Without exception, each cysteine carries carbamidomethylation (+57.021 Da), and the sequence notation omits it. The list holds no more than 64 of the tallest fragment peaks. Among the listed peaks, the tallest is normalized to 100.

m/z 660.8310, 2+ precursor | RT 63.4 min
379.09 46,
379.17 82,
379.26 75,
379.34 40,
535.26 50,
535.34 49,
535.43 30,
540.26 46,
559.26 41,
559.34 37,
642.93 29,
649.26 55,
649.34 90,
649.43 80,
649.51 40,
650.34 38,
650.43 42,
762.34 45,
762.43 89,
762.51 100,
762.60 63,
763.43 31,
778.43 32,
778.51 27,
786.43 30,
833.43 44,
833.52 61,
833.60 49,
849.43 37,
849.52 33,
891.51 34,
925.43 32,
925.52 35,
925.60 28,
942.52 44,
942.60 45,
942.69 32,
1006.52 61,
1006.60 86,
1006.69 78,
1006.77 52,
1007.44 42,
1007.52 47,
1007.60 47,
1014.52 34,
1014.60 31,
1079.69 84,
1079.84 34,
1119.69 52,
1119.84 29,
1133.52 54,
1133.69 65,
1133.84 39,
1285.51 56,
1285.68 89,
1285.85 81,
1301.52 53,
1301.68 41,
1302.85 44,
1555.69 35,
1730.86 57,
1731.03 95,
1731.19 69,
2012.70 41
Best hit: SNIDEINGVGFR
Reliability: 0.90
Theoretical neutral mass: 1319.6470 Da | Precursor mass error: +0.4 ppm | Matched intensity: 20% | Bonds covered: 7 of 11 | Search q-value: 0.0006 | Protein: Acetate kinase (ackA, Q6MTX5) | Residues: 76-87 | Precursor neutral mass: 1319.647 Da
Fragment ions: y3 = 379.17; y5 = 535.26; b5 = 559.26; y6 = 649.34; y7 = 762.51; b7 = 786.43; y8 = 891.51; b9-17 = 925.60; b9 = 942.60; y9 = 1006.60; y10 = 1119.69

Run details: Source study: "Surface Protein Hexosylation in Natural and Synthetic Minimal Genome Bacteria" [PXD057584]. Organisms in this study: Mycoplasmoides genitalium G37 and Mycoplasma mycoides subsp. capri str. GM12. Conditions of this sample: strain: JCVI-Syn3A; material: membrane-enriched cell fraction; genotype: synthetic minimal genome; medium: SP4 medium with 3 mg/mL maltose; time: stationary phase; extract: trypsin/Lys-C digest, C18 cleanup. Cleavage enzyme: trypsin. The peptides were measured on LTQ Orbitrap Velos Pro. Expect fragment mass errors of up to 0.5 m/z.